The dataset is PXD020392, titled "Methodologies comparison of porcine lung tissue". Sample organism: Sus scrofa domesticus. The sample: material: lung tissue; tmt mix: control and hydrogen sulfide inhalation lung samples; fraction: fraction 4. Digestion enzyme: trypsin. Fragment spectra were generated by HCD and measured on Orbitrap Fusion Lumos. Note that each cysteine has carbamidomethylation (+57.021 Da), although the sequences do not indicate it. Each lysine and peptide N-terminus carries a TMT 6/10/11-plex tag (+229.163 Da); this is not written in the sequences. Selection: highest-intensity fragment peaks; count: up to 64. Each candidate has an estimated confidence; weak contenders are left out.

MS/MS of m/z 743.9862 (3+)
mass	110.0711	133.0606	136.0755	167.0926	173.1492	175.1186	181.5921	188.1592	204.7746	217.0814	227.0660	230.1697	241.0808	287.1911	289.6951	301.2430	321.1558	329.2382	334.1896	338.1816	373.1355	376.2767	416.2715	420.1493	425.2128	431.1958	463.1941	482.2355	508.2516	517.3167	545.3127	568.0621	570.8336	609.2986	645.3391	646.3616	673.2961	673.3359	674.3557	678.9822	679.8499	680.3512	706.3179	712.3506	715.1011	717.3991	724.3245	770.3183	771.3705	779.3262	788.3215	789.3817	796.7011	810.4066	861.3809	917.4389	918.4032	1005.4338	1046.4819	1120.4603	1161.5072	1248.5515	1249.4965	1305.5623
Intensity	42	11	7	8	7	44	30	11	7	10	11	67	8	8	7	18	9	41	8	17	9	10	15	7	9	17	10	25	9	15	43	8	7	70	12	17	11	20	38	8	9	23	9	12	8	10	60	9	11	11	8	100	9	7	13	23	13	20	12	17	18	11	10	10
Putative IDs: {"VSEEDQEDSGHDTM[+15.9949]SYR": 0.99}
Modified residues: oxidation on M14
Calculated mass: 2228.9331 Da
Mass error: +1.7 ppm
Share of listed intensity explained: 73%
Backbone bonds with an ion: 15 of 16
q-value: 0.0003
From protein: Phosphatidylinositol 3,4,5-trisphosphate-dependent Rac exchanger 1 protein (PREX1, A0A0B8RSD1)
Protein positions: 973-989
Organism: Sus scrofa
Precursor neutral mass: 2228.937 Da
Assignments: 110.07 (immonium H), 136.08 (immonium Y), 175.12 (y1), 217.08 (int. SE), 230.17 (cleaved tag), 301.24 (a1), 321.16 (y2-NH3), 329.24 (b1), 338.18 (y2), 373.14 (int. EDQ), 416.27 (b2), 425.21 (y3), 431.20 (y7-CH4SO²⁺), 463.19 (y7²⁺), 508.25 (y4-CH4SO), 517.32 (a3), 545.31 (b3), 609.30 (y5-CH4SO), 646.36 (a4), 673.30 (y5), 674.36 (b4), 724.32 (y6-CH4SO), 770.32 (y6-H2O), 771.37 (b5-H2O), 779.33 (b12²⁺), 788.32 (y6), 789.38 (b5), 861.38 (y7-CH4SO), 917.44 (b6), 918.40 (y8-CH4SO), 1005.43 (y9-CH4SO), 1046.48 (b7), 1120.46 (y10-CH4SO), 1161.51 (b8), 1248.55 (b9), 1305.56 (b10)